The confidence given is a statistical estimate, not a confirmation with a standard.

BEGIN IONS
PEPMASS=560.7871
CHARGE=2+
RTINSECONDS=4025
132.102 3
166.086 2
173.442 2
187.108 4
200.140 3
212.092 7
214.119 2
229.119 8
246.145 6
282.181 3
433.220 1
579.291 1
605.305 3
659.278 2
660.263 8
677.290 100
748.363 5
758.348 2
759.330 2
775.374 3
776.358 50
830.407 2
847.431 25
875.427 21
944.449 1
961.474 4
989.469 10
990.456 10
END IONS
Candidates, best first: {"REFEDVVNI": "99%"}
Calculated monoisotopic mass: 1119.5560 Da; Matched intensity: 86%; Bonds covered: 5 of 8; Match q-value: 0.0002; Source protein: Protein TASOR (TASOR, Q9UK61); Taxon: Homo sapiens; Order not shown by the fragments: R1-F3, E4-D5
What each peak is:
b5	677.29
b6	776.36
a7	847.43
b7	875.43
b8	989.47
y2-NH3	229.12
b5-NH3	660.26
y2	246.15
a6	748.36
a8	961.47
y1	132.10
internal VN	214.12
b5-H2O	659.28
b6-H2O	758.35
b6-NH3	759.33
b3	433.22

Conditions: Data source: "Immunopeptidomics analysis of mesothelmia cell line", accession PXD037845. Material from Homo sapiens was analysed. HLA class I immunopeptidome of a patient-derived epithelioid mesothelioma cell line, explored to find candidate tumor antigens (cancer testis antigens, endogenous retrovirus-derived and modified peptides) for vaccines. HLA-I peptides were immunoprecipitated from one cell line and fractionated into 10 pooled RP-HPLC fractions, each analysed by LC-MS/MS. The peptides were measured without protease digestion. Mass spectrometer: Orbitrap Fusion.